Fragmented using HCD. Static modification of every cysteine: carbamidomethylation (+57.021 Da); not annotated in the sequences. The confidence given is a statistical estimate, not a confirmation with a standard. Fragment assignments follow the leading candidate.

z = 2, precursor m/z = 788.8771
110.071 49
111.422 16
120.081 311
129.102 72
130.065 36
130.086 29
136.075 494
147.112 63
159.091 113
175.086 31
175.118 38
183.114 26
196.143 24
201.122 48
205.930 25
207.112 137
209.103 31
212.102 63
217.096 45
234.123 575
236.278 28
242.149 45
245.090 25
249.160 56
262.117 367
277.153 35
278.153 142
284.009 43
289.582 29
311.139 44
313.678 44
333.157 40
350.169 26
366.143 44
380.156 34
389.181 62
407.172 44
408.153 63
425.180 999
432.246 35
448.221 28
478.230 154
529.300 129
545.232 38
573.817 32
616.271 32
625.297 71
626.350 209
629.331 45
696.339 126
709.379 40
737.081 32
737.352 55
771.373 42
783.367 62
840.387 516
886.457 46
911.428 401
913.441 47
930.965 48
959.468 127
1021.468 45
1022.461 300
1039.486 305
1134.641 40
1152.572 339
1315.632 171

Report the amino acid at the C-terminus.
Lysine (K)

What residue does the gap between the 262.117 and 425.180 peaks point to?
Observed 163.063, residue mass 163.063, matched to tyrosine (Y).

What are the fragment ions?
y1 +K	147.112
y2 +M	278.153
y4 +AE	478.230
y5 +F	625.297
y6 +A	696.339
y7 +S	783.367
y8 +G	840.387
y9 +A	911.428
y10 +Q	1039.486
y11 +L	1152.572
y12 +Y	1315.632
b2 +NF	262.117
b3 +Y	425.180
b6 +LQA	737.352
y1-18	129.102
y1-17	130.086
y3-18	389.181
y10-18	1021.468
y10-17	1022.461
b2-17	245.090
b3-18	407.172
b3-17	408.153
a2	234.123
internal LQ	242.149
internal YL-28	249.160
internal YL	277.153
internal FY	311.139
immonium F	120.081
immonium Y	136.075

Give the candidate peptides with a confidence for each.
NFYLQAGSAFAEMK 99%

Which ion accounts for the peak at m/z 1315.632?
Peak m/z 1315.632 -> y12: the last 12 residues (YLQAGSAFAEMK), charge 1+.